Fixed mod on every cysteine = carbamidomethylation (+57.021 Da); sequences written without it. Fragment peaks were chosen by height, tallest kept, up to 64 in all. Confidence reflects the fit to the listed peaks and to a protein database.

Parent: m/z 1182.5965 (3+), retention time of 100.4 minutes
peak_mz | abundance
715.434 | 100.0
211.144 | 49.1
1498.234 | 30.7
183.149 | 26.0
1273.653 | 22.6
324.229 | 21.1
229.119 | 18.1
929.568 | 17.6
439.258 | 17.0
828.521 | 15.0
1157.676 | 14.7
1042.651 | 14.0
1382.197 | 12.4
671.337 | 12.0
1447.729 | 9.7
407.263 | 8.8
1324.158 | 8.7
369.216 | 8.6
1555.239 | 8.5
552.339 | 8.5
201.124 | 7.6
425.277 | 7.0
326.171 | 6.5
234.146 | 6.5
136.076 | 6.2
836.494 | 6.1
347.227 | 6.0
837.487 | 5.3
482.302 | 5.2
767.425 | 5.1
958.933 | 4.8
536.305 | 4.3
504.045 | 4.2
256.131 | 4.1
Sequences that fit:
- VEPLITMDTPEEEDAKADYLQDITIPSALISK - very likely, 90%
Elemental formula: C156H253N35O56S; Calculated mass: 3544.7746 Da; Precursor error: -2.0 ppm; Matched intensity: 77%; Backbone bonds with an ion: 13 of 31; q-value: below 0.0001; From protein: EGF-like calcium-binding domain-containing protein (LOC101260562, A0A3Q7I1I3); Protein's organism: Solanum lycopersicum; Precursor neutral mass: 3544.768 Da; Order not fixed by the main ion series: V1-E2, T6-D8, P10-Q21, P26-L29, S31-K32
What each peak is: y7 at 715.434, internal-PL at 211.144, internal-PL-28 at 183.149, y23^2 at 1273.653, internal-PLI at 324.229, b2 at 229.119, y9 at 929.568, b4 at 439.258, y8 at 828.521, y11 at 1157.676, y10 at 1042.651, y24^2 at 1324.158, internal-IPSA at 369.216, b5 at 552.339, a2 at 201.124, internal-PLIT at 425.277, b3 at 326.171, y2 at 234.146, Imm-Y at 136.076, y3 at 347.227, internal-PSA at 256.131

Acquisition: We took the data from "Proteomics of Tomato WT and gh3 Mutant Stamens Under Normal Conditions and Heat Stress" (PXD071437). Taxonomy: Solanum lycopersicum. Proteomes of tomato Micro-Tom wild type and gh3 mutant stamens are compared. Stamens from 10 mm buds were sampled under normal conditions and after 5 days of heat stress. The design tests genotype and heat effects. Conditions of this sample: strain: Micro-Tom; material: stamens from 10 mm floral buds. Peptides were produced with trypsin as the protease. Acquired on Q Exactive.